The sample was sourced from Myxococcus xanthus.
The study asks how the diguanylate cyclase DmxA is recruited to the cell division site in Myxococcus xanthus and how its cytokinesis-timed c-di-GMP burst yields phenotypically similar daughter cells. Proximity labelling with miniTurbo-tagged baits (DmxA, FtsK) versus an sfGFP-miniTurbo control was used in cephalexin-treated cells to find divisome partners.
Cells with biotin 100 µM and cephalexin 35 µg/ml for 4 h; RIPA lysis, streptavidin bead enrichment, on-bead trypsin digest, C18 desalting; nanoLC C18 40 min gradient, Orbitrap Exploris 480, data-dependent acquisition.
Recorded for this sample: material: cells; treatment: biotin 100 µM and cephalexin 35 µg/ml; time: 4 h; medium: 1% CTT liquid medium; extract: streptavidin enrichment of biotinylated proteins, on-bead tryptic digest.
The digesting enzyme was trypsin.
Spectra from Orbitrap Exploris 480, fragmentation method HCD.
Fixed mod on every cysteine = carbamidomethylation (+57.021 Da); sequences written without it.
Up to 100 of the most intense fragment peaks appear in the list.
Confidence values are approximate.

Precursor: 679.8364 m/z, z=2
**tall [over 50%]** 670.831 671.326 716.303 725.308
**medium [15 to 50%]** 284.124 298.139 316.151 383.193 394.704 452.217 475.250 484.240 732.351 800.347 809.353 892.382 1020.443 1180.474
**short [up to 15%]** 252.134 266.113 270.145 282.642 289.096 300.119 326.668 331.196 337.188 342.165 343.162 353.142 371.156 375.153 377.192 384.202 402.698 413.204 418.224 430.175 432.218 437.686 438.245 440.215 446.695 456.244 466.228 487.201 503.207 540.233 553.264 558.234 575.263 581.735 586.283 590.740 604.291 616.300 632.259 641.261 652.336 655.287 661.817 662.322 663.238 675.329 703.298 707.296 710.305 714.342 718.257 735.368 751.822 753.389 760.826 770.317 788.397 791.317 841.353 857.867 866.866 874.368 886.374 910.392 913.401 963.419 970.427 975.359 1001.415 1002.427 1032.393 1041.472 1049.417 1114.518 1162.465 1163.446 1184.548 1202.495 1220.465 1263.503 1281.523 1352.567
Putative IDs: {"QVLDDAREGAER": "90%"}
Mods: none
Molecular formula: C54H91N19O22
Matched intensity: 20%
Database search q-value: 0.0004
Order not fixed by the main ion series: Q1-D4, A6-E8, G9-E11
Marked peaks: 671.326: p-NH3^2, 670.831: p-H2O^2, 394.704: y7^2, 452.217: y8^2, 1184.548: b11, 456.244: b4, 1114.518: y10-NH3, 788.397: y7, 432.218: y4, 553.264: b5-H2O, 1001.415: y9-NH3